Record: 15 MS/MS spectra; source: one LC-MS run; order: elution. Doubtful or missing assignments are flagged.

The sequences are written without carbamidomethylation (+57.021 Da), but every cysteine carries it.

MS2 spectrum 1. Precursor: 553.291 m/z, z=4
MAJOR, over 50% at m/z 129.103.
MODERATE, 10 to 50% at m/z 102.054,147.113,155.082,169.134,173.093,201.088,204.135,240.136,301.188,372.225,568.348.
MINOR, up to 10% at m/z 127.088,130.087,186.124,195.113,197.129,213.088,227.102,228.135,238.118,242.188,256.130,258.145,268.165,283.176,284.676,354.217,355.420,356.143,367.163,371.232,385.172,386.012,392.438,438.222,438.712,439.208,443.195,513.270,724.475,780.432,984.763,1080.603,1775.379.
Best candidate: no peptide assigned

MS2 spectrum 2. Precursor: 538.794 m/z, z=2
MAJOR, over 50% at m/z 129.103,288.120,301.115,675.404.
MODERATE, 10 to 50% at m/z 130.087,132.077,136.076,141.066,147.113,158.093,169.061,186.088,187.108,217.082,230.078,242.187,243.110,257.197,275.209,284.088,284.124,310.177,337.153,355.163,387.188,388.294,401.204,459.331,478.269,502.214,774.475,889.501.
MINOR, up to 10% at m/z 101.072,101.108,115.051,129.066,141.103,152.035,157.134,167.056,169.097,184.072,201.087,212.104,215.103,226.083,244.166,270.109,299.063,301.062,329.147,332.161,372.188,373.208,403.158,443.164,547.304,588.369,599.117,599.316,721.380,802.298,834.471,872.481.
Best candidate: NQLKDPAYK
Confidence in the match: fairly confident
Intensity explained: 22% | Bonds covered: 5 of 8
Identified fragments: y1 (147.113), y2 (310.177), y4 (478.269), y6 (721.380), y7 (834.471), b2 (243.110), b5 (599.316), y1-H2O (129.103), y1-NH3 (130.087), b2-NH3 (226.083), Imm-Q (101.072), Imm-K (101.108), Imm-Y (136.076)
Probable co-eluting peptide: ANDVSEAIKK, 2+, precursor 537.80. Ions: b2 (186.088), y2 (275.209), b3 (301.115), y3 (388.294), y4 (459.331), y5 (588.369), y6 (675.404), y7 (774.475), y8 (889.501)

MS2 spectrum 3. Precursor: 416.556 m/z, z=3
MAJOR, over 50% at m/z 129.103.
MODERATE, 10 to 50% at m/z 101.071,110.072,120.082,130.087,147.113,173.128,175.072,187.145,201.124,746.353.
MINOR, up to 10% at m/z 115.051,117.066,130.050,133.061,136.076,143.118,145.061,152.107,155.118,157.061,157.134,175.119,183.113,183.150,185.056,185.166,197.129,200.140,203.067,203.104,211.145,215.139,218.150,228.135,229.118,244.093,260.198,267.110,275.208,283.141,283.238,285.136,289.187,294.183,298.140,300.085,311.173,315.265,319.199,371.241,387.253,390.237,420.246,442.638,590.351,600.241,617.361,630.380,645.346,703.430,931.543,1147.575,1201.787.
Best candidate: DSDQVLDTVKK
Confidence in the match: fairly confident
Intensity explained: 36% | Bonds covered: 5 of 10
Identified fragments: y1 (147.113), y2 (275.208), y5 (590.351), y6 (703.430), b2 (203.067), y1-H2O (129.103), y1-NH3 (130.087), b2-H2O (185.056), b3-H2O (300.085), a2 (175.072), Imm-Q (101.071)

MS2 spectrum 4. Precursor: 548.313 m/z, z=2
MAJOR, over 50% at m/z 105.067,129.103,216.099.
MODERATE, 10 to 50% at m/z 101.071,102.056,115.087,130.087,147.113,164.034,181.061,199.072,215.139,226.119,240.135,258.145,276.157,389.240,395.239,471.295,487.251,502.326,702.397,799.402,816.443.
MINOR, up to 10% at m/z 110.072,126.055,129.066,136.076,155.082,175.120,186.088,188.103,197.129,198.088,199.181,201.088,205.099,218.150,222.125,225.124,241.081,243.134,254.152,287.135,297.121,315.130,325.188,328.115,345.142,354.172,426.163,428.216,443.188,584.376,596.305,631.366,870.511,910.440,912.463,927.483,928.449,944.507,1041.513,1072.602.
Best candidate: AGTGGAPLPNIK
Confidence in the match: leaning
Identified fragments: y1 (147.113), y4 (471.295), y5 (584.376), b2 (129.066), b4 (287.135), y1-H2O (129.103), y1-NH3 (130.087), a2 (101.071)
Probable co-eluting peptide: SQELDKQNAEIIEK, 3+, precursor 548.95. Ions: b2 (216.099), y2 (276.157), b3 (345.142), y3 (389.240), y4 (502.326), y5 (631.366), y7 (816.443), y8 (944.507), y9 (1072.602)

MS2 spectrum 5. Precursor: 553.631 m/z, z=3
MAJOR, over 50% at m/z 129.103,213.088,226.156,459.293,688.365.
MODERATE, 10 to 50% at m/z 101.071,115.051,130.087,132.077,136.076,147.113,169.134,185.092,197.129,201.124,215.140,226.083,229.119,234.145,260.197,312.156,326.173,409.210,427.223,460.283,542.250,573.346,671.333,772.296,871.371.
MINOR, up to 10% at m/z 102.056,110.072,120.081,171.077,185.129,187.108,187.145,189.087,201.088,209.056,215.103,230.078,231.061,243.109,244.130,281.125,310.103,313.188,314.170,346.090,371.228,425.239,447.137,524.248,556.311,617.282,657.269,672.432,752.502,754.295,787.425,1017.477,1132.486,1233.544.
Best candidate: NQTSANDKQVIAELK
Confidence in the match: fairly confident
Intensity explained: 26% | Bonds covered: 5 of 14
Identified fragments: y1 (147.113), y2 (260.197), y4 (460.283), y6 (672.432), b2 (243.109), y1-H2O (129.103), y1-NH3 (130.087), y3-H2O (371.228), b2-NH3 (226.083), Imm-Q (101.071), Imm-E (102.056)
Probable co-eluting peptide: VPDLTDDDVDNPKSK, 3+, precursor 553.27. Ions: b2 (197.129), y2 (234.145), b3 (312.156), b4 (425.239), y4 (459.293), y6 (688.365), b8 (871.371)

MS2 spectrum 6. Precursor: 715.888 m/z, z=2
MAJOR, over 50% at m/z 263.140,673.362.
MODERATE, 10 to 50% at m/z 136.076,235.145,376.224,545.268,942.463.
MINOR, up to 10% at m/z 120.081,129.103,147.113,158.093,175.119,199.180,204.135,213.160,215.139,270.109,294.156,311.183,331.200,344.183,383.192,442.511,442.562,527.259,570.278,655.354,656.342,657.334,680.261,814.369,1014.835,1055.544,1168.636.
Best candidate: YVILPGDPGRSEK
Confidence in the match: fairly confident
Intensity explained: 88% | Bonds covered: 5 of 12
Identified fragments: y1 (147.113), y6 (673.362), y9 (942.463), y10 (1055.544), y11 (1168.636), b2 (263.140), b3 (376.224), y1-H2O (129.103), y6-H2O (655.354), y6-NH3 (656.342), a2 (235.145), int VI (213.160), int PGD (270.109), int PGR (311.183), int LPGD (383.192), int PGRSE (527.259), Imm-Y (136.076)

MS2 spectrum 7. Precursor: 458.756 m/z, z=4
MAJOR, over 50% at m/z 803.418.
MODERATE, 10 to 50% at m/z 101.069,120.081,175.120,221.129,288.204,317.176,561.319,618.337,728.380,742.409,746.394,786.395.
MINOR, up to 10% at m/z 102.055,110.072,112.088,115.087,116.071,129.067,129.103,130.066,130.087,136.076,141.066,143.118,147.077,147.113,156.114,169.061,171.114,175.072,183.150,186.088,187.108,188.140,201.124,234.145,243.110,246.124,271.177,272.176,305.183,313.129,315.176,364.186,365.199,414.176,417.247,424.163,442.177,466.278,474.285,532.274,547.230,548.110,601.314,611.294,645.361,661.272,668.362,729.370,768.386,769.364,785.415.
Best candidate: unidentified

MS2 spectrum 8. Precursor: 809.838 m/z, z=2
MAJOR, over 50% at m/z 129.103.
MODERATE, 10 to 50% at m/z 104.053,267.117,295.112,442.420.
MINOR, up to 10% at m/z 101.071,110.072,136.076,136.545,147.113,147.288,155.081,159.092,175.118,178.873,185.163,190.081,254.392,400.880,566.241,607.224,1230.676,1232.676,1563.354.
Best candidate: unknown

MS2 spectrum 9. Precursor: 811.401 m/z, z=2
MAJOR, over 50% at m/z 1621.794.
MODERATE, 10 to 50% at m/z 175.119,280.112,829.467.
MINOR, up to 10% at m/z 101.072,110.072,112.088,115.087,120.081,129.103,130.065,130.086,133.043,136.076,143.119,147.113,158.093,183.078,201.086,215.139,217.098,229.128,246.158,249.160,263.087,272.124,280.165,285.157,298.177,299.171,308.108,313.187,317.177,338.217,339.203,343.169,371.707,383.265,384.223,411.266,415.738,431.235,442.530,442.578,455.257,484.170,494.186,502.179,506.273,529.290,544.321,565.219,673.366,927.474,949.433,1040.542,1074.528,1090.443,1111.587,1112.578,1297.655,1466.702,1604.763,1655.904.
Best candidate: CFWALDRELANAR
Confidence in the match: confident
Intensity explained: 71% | Bonds covered: 9 of 12
Identified fragments: y1 (175.119), y2 (246.158), y4 (431.235), y5 (544.321), y6 (673.366), y7 (829.467), y9^2 (529.290), b2 (308.108), b3 (494.186), b4 (565.219), b7 (949.433), y1-NH3 (158.093), y2-NH3 (229.128), y3-NH3 (343.169), y8-NH3 (927.474), y9-NH3 (1040.542), y10-NH3 (1111.587), y11-NH3 (1297.655), a1 (133.043), a2 (280.112), precursor (1621.794), int LAN (299.171), Imm-R-NH3 (112.088), Imm-F (120.081)

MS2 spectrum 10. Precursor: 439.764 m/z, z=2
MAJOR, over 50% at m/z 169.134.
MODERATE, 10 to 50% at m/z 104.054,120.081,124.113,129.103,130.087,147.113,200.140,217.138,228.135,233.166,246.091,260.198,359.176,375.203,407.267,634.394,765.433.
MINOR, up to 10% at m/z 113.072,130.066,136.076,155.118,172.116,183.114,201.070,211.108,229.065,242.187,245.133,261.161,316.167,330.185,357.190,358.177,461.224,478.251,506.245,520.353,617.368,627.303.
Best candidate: LMNLFLK
Confidence in the match: leaning
Alternative assignments: IMNLFLK (doubtful)
The sequence fits with Ile and with Leu.
Identified fragments (best match): y1 (147.113), y2 (260.198), y3 (407.267), y4 (520.353), y5 (634.394), y6 (765.433), b2 (245.133), b3 (359.176), y1-H2O (129.103), y1-NH3 (130.087), y2-H2O (242.187), y5-NH3 (617.368), a2 (217.138), int NL-CO (200.140), int NL (228.135), int LF-CO (233.166), int MN (246.091), int LF (261.161), int NLF (375.203), int MNLF (506.245), Imm-M (104.054), Imm-F (120.081)

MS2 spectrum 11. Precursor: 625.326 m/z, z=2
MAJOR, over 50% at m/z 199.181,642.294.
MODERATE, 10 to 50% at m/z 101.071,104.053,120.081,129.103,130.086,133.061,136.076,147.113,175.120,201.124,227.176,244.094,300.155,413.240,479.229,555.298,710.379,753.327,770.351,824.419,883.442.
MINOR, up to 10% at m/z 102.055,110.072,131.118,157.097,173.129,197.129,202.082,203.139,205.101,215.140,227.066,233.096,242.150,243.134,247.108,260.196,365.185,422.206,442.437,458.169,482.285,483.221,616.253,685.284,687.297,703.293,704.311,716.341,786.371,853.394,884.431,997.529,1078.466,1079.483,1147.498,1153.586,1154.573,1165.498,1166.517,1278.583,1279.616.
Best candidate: unknown
Seems to contain ions of: IIADIYDKDAADSIIIQYGGSMK, 4+, precursor 625.82. Ions: y1 (147.113), b2 (227.176), y3 (365.185), b4 (413.240), y4 (422.206), y5 (479.229), y6 (642.294), y7 (770.351)

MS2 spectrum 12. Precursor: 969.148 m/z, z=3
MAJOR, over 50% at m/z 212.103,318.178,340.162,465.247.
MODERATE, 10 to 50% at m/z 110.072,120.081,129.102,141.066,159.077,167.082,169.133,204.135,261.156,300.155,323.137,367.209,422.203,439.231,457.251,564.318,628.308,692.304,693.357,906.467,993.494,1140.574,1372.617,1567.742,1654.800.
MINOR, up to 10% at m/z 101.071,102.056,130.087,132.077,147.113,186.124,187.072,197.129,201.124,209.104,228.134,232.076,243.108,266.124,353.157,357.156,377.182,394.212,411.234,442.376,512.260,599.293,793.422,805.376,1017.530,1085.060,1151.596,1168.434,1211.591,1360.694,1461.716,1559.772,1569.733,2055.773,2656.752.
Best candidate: no confident match
Seems to contain ions of: GEPNQVIFVGHASPVCAFSNVEVFGGGK, 3+, precursor 968.48. Ions: y1 (147.113), b2 (187.072), y2 (204.135), y3 (261.156), y4 (318.178), y5 (465.247), y6 (564.318), y7 (693.357), y9 (906.467), y10 (993.494), y11 (1140.574), y16 (1654.800)

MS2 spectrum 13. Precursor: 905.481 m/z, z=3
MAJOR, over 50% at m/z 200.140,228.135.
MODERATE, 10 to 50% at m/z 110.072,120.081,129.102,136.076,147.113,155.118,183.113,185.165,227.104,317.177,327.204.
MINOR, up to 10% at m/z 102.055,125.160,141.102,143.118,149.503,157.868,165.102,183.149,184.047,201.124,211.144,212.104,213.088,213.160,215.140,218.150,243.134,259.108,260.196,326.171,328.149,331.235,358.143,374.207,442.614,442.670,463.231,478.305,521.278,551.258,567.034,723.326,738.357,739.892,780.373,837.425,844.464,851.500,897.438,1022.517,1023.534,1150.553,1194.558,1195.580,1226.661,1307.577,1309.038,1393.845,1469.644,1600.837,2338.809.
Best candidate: NIVIETPEMPLDHGAFVPLYFIAK
Confidence in the match: fairly confident
Intensity explained: 69% | Bonds covered: 8 of 23
Identified fragments: y1 (147.113), y2 (218.150), y3 (331.235), y4 (478.305), y7 (851.500), y15^2 (844.464), b2 (228.135), b3 (327.204), y1-H2O (129.102), y2-NH3 (201.124), a2 (200.140), int PL-CO (183.149), int IV-CO (185.165), int PL (211.144), int IV (213.160), int IE-CO (215.140), int PE (227.104), int IE (243.134), int PLD (326.171), int ETP (328.149), int PEM (358.143), int PLY (374.207), int PLDH (463.231), int PLYF (521.278), Imm-E (102.055), Imm-H (110.072), Imm-F (120.081), Imm-Y (136.076)

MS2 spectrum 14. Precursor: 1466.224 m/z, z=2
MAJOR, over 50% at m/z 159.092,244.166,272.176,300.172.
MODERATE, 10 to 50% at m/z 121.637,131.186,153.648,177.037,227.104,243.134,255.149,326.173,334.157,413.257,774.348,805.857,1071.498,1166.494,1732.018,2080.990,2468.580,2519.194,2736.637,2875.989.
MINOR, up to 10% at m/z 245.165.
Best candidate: no confident match

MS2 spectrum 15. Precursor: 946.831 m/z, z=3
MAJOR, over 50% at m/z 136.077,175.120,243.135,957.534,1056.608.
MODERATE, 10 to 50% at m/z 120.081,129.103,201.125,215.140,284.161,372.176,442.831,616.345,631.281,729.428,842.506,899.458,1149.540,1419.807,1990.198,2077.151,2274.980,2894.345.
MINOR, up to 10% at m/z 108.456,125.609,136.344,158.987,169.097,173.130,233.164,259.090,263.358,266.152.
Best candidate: unassigned

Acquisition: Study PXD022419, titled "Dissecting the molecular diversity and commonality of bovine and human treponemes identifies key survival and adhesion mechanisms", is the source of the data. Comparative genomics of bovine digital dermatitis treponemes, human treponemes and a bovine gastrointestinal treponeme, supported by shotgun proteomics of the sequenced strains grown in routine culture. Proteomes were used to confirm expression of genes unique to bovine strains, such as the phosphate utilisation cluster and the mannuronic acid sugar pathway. Sample conditions: material: cell pellet. The protease here was trypsin. Tandem mass spectra were obtained on Q Exactive.